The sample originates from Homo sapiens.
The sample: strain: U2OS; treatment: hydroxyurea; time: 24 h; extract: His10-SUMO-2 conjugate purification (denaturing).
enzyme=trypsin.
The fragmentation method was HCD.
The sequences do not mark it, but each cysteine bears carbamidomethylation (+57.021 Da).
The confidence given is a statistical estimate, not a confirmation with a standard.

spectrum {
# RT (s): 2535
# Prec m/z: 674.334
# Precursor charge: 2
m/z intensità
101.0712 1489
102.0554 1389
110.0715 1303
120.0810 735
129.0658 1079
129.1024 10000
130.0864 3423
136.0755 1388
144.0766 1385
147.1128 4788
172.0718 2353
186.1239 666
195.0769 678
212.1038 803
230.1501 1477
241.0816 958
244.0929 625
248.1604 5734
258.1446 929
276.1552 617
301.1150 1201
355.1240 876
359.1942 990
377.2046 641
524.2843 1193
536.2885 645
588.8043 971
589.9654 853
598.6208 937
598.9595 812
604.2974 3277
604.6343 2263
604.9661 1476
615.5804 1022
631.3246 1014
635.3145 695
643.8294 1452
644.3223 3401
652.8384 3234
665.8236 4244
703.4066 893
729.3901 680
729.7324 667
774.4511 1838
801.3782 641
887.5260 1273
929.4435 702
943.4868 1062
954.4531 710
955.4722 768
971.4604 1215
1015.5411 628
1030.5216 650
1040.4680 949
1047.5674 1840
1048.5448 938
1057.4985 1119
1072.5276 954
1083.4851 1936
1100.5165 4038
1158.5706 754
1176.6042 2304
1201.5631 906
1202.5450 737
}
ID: (carb)-QECLARGLETK
Probability: 0.90
Elemental formula: C54H94N18O20S
Explained intensity: 60%
From protein: SAP domain-containing ribonucleoprotein (SARNP, P82979)
Position in protein: 18-28
Protein's organism: Homo sapiens
Neutral mass: 1346.653 Da
Stretches of unproven order: G7-L8
Labelled peaks: y1 +K 147.1128, y2 +T 248.1604, y3 +E 377.2046, y6 +RGL 703.4066, y7 +A 774.4511, y8 +L 887.5260, y9 +C 1047.5674, y9²⁺ 524.2843, y10 +E 1176.6042, y10²⁺ 588.8043, b1 +(carb)-Q 172.0718, b2 +E 301.1150, b6 801.3782, b8 +GL 971.4604, b9 +E 1100.5165, b10 +T 1201.5631, y1-H2O 129.1024, y1-NH3 130.0864, y2-H2O 230.1501, y3-H2O 359.1942, y9-NH3 1030.5216, b8-NH3 954.4531, b9-NH3 1083.4851, a1 144.0766, a9 1072.5276, p-NH3²⁺ 665.8236, imm. Q 101.0712, imm. E 102.0554